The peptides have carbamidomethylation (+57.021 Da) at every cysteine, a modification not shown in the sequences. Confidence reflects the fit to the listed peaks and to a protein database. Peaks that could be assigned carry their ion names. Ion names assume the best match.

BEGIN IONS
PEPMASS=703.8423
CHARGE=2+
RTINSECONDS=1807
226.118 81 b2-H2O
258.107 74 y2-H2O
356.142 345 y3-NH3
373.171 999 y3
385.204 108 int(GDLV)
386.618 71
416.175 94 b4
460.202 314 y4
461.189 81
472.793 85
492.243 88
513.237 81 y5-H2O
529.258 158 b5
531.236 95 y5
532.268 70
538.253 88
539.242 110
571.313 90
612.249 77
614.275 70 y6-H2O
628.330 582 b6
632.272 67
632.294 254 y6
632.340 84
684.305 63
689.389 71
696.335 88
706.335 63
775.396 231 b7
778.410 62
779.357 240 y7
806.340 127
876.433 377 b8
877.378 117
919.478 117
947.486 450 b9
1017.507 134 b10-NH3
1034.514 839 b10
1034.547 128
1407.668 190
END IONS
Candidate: DKGDLVFTASPQE, very high, 99%
Modifications: none; Chemical formula: C61H95N15O23; Theoretical neutral mass: 1405.6725 Da; Error: -1.8 ppm; Bonds covered: 7 of 12; Neutral mass: 1405.670 Da

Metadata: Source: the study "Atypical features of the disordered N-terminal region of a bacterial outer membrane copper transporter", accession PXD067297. The sample under study is from Caulobacter vibrioides NA1000. Sample details: strain: NA1000; medium: PYE. The peptides result from digestion with trypsin. MS instrument: timsTOF Pro.